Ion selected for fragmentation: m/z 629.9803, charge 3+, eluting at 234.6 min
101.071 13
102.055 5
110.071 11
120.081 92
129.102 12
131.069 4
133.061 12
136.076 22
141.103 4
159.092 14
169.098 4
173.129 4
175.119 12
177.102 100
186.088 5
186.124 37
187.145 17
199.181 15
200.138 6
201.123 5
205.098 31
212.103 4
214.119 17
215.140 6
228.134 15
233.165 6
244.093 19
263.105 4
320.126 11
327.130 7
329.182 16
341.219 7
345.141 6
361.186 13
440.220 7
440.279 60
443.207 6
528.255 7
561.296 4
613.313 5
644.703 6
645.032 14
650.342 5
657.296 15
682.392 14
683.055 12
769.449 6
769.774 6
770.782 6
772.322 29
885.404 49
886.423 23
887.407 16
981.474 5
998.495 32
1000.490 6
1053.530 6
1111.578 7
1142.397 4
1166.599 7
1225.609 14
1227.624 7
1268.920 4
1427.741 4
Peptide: GFDQTINLILDESHER with an M+1 precursor
Est. probability: 0.90
Formula: C81H127N23O29; Protein: U6 snRNA-associated Sm-like protein LSm8 (LSM8, O95777); Neutral mass: 1886.919 Da (M+1 peak); Order taken from the database: G1-F2, Q4-I6, S13-E15
Ion assignments:
101.071 13 imm Q
102.055 5 imm E
110.071 11 imm H
120.081 92 imm F
129.102 12 ?
131.069 4 ?
133.061 12 ?
136.076 22 ?
141.103 4 ?
159.092 14 ?
169.098 4 ?
173.129 4 ?
175.119 12 y1
177.102 100 a2
186.088 5 ?
186.124 37 ?
187.145 17 internal TI-CO
199.181 15 ?
200.138 6 internal IN-CO
201.123 5 ?
205.098 31 b2
212.103 4 ?
214.119 17 ?
215.140 6 internal TI
228.134 15 internal IN
233.165 6 ?
244.093 19 internal DQ
263.105 4 internal FD
320.126 11 b3
327.130 7 internal DQT-H2O
329.182 16 internal TIN
341.219 7 internal INL
345.141 6 internal DQT
361.186 13 ?
440.220 7 ?
440.279 60 ?
443.207 6 y7²⁺
528.255 7 y4
561.296 4 ?
613.313 5 y10²⁺
644.703 6 ?
645.032 14 ?
650.342 5 ?
657.296 15 y5
682.392 14 ?
683.055 12 ?
769.449 6 ?
769.774 6 ?
770.782 6 ?
772.322 29 y6
885.404 49 y7
886.423 23 ?
887.407 16 ?
981.474 5 y8-NH3
998.495 32 y8
1000.490 6 ?
1053.530 6 ?
1111.578 7 y9
1142.397 4 ?
1166.599 7 ?
1225.609 14 y10
1227.624 7 ?
1268.920 4 ?
1427.741 4 ?

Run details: The sample was taken from Homo sapiens. Tryptic digestion with 16O/18O water labelling of infected versus LPS-stimulated HUVEC samples (label swap), secretome, Golgi and gel-fractionated preparations; LC-MS/MS on a Q Exactive. Recorded for this sample: strain: primary HUVEC; material: umbilical vein endothelial cells; mixed conditions: Rickettsia conorii infected vs LPS stimulated. Cleavage enzyme: trypsin. Frag. method: HCD.